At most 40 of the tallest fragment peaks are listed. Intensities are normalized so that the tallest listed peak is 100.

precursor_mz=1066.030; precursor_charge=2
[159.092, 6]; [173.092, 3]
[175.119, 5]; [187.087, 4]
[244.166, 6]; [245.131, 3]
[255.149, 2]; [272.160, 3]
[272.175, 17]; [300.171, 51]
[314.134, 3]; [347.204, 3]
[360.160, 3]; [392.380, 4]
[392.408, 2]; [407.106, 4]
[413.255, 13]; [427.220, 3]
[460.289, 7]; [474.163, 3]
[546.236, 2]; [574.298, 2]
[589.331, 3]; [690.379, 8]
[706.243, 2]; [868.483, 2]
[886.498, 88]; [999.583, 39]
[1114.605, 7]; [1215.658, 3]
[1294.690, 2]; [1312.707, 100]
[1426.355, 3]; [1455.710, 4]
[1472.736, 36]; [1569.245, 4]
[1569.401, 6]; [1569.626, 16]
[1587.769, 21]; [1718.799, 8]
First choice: LWLMDC(+57.02)PTDIPVTELATR
Posterior probability: 99%
Mods: carbamidomethylation on C6
Calculated mass: 2130.0489 Da
Matched intensity: 89%
Order not fixed by the main ion series: L1-W2, P11-V12, A16-T17
Ion assignments:
- 159.09: imm. W
- 173.09: int. AT
- 175.12: y1
- 245.13: int. LM
- 272.18: a2
- 300.17: b2
- 314.13: int. PTD
- 347.20: y3
- 360.16: int. LMD
- 407.11: int. MDC(+57.02)
- 413.26: b3
- 427.22: int. PTDI
- 460.29: y4
- 474.16: int. DC(+57.02)PT
- 546.24: int. WLMD
- 589.33: y5
- 690.38: y6
- 868.48: y8-H2O
- 886.50: y8
- 999.58: y9
- 1114.61: y10
- 1215.66: y11
- 1294.69: y12-H2O
- 1312.71: y12
- 1455.71: y13-NH3
- 1472.74: y13
- 1587.77: y14
- 1718.80: y15

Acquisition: Sample source (organism): Schistosoma mansoni. Conditions of this sample: material: esophageal fragment; time: adult, 45 days after mouse infection. Peptides were produced with trypsin as the protease.